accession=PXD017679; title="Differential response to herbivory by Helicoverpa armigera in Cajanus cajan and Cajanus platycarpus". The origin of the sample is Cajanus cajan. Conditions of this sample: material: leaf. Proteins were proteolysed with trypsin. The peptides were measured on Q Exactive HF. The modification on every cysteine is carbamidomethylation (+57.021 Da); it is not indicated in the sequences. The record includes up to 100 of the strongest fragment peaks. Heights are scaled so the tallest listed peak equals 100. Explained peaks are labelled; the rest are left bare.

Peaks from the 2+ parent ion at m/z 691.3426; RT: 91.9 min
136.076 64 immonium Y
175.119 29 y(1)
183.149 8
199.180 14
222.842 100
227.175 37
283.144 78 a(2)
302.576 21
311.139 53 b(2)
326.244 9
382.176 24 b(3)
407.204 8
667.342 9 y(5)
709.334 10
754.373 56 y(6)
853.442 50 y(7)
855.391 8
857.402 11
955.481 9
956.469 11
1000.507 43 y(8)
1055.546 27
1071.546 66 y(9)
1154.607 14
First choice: FYAFVSYLSER
Probability correct: 0.99
Modified residues: none
Theoretical neutral mass: 1380.6714 Da
Protein match: RRM domain-containing protein (KK1_011284, A0A151TY51)
Position in protein: 212-222
Species: Cajanus cajan
Residues the ladder does not order: F1-Y2, Y7-E10